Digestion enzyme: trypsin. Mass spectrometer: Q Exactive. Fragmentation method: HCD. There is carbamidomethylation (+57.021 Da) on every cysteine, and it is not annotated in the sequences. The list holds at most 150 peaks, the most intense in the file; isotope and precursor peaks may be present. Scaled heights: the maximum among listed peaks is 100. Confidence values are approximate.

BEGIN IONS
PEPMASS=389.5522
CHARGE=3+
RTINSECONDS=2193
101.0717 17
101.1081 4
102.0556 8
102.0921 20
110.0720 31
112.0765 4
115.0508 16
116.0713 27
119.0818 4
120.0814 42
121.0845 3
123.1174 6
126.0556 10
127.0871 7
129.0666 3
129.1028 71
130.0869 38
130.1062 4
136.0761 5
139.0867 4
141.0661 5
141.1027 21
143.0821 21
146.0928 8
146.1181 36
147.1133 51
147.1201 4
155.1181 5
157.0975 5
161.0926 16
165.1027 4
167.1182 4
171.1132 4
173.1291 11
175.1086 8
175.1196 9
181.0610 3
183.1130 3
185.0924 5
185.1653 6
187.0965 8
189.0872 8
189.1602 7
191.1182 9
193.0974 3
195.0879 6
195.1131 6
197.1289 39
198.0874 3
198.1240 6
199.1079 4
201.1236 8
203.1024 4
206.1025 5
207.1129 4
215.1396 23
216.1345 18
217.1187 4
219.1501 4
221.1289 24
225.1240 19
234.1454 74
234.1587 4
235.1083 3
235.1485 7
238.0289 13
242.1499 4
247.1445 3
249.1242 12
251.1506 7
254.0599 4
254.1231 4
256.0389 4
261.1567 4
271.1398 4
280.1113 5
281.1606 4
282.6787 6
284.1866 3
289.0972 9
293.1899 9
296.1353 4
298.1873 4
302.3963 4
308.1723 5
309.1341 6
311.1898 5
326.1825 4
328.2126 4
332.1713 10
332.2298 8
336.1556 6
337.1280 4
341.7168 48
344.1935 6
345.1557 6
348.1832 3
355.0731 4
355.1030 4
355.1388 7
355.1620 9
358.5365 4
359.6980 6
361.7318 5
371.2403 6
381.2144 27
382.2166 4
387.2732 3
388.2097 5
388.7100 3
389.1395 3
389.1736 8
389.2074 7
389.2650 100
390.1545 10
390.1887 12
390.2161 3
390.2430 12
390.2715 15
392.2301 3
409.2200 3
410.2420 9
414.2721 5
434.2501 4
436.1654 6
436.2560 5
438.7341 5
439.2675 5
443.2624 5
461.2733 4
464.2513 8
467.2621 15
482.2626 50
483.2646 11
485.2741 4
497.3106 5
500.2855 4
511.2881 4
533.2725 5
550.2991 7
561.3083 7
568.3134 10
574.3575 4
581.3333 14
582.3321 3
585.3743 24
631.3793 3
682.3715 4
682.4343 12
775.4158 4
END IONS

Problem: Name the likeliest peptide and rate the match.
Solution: ELK(gg)TVTFSK (99%)

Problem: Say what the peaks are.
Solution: y2 = 234.1454; y1-H2O = 129.1028; y1 = 147.1133; y4 = 482.2626; immonium F = 120.0814; y1-NH3 = 130.0869; y3 = 381.2144; a2 = 215.1396; b2-H2O = 225.1240; y2-H2O = 216.1345; b7^2+ = 467.2621; y5 = 581.3333; y4 13C = 483.2646; b4-H2O = 568.3134; a1 = 102.0556; y4-H2O = 464.2513; y2 13C = 235.1485; internal-TFS = 336.1556; internal-K(gg)TV = 443.2624; b3 = 485.2741; y2-NH3 = 217.1187; y3 13C = 382.2166; y1-H2O 13C = 130.1062; immonium K = 101.1081; immonium F 13C = 121.0845; y5 13C = 582.3321

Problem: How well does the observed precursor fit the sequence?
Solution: Expected m/z 389.5520; deviation +0.4 ppm.

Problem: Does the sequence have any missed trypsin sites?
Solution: No missed cleavages.

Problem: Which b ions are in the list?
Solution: b3 and b7.